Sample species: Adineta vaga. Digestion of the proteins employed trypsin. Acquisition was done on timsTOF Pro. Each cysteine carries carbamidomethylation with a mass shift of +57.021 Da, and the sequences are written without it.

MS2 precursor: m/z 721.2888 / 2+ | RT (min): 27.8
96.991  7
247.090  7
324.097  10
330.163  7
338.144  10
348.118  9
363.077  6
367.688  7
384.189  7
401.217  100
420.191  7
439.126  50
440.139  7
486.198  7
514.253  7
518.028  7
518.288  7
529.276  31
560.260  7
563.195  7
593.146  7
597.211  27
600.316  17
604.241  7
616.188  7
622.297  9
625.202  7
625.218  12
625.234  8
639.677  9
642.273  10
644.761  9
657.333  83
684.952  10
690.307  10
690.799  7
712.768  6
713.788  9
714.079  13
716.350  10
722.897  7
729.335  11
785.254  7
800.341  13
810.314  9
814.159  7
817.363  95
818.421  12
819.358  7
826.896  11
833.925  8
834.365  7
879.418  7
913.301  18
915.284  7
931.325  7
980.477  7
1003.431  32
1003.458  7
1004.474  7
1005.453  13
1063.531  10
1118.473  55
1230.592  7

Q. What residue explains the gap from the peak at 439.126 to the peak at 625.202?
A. The two peaks differ by 186.076; this matches tryptophan (W), residue mass 186.079.

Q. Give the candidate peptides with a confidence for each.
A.
  YCDWCGAQPER | 0.99

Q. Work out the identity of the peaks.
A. 401.217 (y3), 529.276 (y4), 600.316 (y5), 657.333 (y6), 817.363 (y7), 1003.431 (y8), 1118.473 (y9), 324.097 (b2), 439.126 (b3), 625.202 (b4), 913.301 (b7), 384.189 (y3-NH3), 800.341 (y7-NH3), 597.211 (a4), 712.768 (p-NH3++)

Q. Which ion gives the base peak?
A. m/z 401.217 is identified as y3, representing the last 3 residues (PER), charge 1+.

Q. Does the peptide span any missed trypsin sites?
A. The peptide contains none.